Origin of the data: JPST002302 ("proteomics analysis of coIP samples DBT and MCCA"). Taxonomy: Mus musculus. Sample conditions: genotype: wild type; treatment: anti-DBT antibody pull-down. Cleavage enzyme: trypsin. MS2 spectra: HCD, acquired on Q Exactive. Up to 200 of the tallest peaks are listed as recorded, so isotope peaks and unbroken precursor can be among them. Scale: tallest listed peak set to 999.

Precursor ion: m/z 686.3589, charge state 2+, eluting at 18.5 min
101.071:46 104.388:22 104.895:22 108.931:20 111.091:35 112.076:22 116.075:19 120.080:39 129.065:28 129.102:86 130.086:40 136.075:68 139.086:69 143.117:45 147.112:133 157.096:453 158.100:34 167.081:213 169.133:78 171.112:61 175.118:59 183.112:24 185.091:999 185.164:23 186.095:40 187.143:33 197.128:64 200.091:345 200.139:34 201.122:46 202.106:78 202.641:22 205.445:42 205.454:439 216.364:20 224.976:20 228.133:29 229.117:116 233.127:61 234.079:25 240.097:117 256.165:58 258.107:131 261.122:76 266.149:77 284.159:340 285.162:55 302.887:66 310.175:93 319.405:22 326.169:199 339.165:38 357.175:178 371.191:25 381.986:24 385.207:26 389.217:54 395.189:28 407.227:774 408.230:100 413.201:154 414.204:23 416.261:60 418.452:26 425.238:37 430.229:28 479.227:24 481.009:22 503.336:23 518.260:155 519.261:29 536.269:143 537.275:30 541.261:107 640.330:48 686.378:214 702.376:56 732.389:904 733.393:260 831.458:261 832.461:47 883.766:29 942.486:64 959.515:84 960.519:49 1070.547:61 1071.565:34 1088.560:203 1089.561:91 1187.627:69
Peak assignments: b2 at 185.091; y6 at 732.389; y3 at 407.227; a2 at 157.096; b3 at 284.159; y7 at 831.458; y6 M+1 at 733.393; b2-H2O at 167.081; y9 at 1088.560; internal PVE at 326.169; internal VEQ at 357.175; y4-H2O at 518.260; b4 at 413.201; y4 at 536.269; y1 at 147.112; internal EQ at 258.107; internal EQ-H2O at 240.097; internal VE at 229.117; b5 at 541.261; y3 M+1 at 408.230; y2 at 310.175; y9 M+1 at 1089.561; y1-H2O at 129.102; y8 at 959.515; internal VP-CO at 169.133; b3-H2O at 266.149; internal PY at 261.122; y10 at 1187.627; imm(Y) at 136.075; y8-NH3 at 942.486; internal VP at 197.128; internal PY-CO at 233.127; internal AV at 171.112; y9-H2O at 1070.547; a3 at 256.165; b3 M+1 at 285.162; y3-H2O at 389.217; y8 M+1 at 960.519; b6 at 640.330; y7 M+1 at 832.461; internal VE-CO at 201.122; imm(Q) at 101.071; internal AV-CO at 143.117; y1-NH3 at 130.086; b2 M+1 at 186.095; internal VEQ-H2O at 339.165; internal VPVE at 425.238; a2 M+1 at 158.100; internal QV-CO at 200.139; y4 M+1 at 537.275; internal QV at 228.133; y4-H2O M+1 at 519.261; b4-H2O at 395.189; a4 at 385.207; b4 M+1 at 414.204
Top candidate: [Acetyl]-AAVEQVPVEPYK
Estimated confidence: 85%
Chemical formula: C63H98N14O20
Monoisotopic mass: 1370.7082 Da
Precursor mass error: -3.6 ppm
Share of listed intensity explained: 79%
Bond coverage: 9 of 11
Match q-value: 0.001
Protein's organism: Mus musculus
Observed mass: 1370.703 Da
Residues whose order the peaks leave open: A1-A2, P7-V8